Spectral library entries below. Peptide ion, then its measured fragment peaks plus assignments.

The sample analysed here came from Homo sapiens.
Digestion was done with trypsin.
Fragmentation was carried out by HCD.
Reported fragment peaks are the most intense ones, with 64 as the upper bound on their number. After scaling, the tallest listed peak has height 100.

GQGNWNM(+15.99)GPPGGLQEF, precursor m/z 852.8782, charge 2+
120.081 <75> (F immonium)
136.076 <100>
155.082 <7> (int. GP)
166.086 <37> (y1)
177.103 <7>
186.088 <9> (b2)
193.098 <7>
199.108 <10>
205.098 <7>
227.103 <19>
230.114 <5> (int. QE-CO)
231.113 <22>
240.099 <8> (int. QE-H2O)
242.151 <8> (int. LQ)
243.109 <7> (b3)
250.119 <6>
258.109 <22> (int. QE)
267.134 <19>
277.118 <58> (y2-H2O)
295.128 <7> (y2)
340.127 <6> (b4-NH3)
405.177 <24> (y3-H2O)
427.221 <7>
479.261 <7>
509.175 <6>
526.206 <6> (b5-NH3)
543.237 <13> (b5)
550.297 <7> (int. PPGGLQ)
585.241 <9>
607.321 <9>
608.311 <6>
618.980 <6>
645.796 <6>
679.340 <19>
684.369 <7>
711.279 <6>
736.361 <10>
740.319 <7>
747.369 <24> (y7)
787.287 <20> (b7-NH3)
799.788 <6>
804.299 <8> (b7)
813.357 <7>
844.298 <17> (b8-NH3)
844.437 <36>
845.424 <50>
861.338 <6> (b8)
901.438 <25> (y9)
903.419 <7>
909.410 <43>
917.917 <7>
918.413 <20>
919.446 <6>
939.426 <6>
967.447 <6>
1031.462 <20> (y10-NH3)
1144.507 <6> (y11-H2O)
1152.461 <10> (b12-NH3)
1169.483 <22> (b12)
1202.551 <14>
1265.548 <9> (b13-NH3)
1266.516 <9>
1282.563 <25> (b13)
1410.617 <7> (b14)
Probability: 0.99